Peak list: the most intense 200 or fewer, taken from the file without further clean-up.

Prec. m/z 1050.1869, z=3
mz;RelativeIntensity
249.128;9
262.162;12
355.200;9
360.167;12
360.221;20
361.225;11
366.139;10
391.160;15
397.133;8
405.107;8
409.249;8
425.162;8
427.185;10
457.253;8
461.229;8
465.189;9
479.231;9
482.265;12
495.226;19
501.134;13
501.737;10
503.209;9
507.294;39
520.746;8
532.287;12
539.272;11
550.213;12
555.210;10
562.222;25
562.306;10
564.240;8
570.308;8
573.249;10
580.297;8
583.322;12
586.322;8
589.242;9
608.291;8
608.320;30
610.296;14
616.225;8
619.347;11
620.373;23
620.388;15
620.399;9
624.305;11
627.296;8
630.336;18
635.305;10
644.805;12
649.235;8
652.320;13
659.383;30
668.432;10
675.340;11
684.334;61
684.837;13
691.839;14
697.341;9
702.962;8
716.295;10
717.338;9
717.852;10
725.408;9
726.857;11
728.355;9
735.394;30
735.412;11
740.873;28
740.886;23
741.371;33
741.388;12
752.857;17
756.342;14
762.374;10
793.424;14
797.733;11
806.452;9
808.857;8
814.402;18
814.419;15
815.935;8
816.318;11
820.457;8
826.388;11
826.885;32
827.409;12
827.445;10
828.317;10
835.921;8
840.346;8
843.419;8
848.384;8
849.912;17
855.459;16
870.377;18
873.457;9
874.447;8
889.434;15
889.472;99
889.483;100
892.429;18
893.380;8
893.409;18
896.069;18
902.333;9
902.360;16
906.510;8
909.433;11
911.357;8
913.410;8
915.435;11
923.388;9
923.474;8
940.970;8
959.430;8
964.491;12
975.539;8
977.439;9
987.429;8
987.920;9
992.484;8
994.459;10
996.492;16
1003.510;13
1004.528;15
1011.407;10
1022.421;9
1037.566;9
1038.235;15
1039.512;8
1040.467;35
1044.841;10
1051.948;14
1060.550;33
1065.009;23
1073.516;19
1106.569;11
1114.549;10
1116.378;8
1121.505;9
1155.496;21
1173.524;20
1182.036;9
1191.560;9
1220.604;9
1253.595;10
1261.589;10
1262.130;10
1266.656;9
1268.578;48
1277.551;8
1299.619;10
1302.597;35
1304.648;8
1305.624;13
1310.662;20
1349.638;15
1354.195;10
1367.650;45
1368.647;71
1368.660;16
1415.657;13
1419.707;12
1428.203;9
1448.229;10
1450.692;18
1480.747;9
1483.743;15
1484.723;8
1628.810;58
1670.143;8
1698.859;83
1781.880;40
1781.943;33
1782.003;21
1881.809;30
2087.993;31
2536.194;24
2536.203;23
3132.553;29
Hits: {"FFMSLEDAVDLVLFAFENGNPGDLFVNK": "98%"}
Theoretical neutral mass: 3147.5263 Da
Intensity explained: 28%
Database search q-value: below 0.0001
Protein: UDP-glucose 4-epimerase (D1631_06910, A0A3M7LAT6)
Protein positions: 198-225
Taxon: Chryseobacterium nematophagum
Residues whose order the peaks leave open: F1-L5, E6-D7, A8-V9, F14-A15, E17-N18, P21-G22, V26-K28
Peak assignments:
| m/z | ion |
|---|---|
| 889.48 | y8 |
| 1698.86 | b15 |
| 1368.65 | b12 13C |
| 1268.58 | b11 |
| 1367.65 | b12 |
| 1781.88 | y16 |
| 507.29 | y4 |
| 1040.47 | b9 |
| 1060.55 | y10 |
| 620.37 | y5 |
| 1155.50 | b10 |
| 360.22 | y3 |
| 495.23 | int(FAFE) |
| 870.38 | b7 |
| 1450.69 | y13 |
| 752.86 | y14-NH3^2 |
| 1368.66 | b12 13C |
| 1349.64 | b12-H2O |
| 391.16 | int(FEN) |
| 652.32 | y12^2 |
| 1003.51 | y9 |
| 826.39 | y15-NH3^2 |
| 735.41 | y6 |
| 1262.13 | y23^2 |
| 1253.60 | y23-NH3^2 |
| 923.39 | b8-H2O |
| 1480.75 | b13 |
| 717.34 | y13-NH3^2 |
| 479.23 | int(FMSL) |
| 940.97 | y17^2 |
| 608.29 | b5-H2O |

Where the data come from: The sample comes from Chryseobacterium nematophagum. The sample: material: culture supernatant (secreted proteins); time: overnight culture; extract: TCA precipitation. Peptides were generated by digestion with trypsin. What were the spectra measured on? timsTOF HT.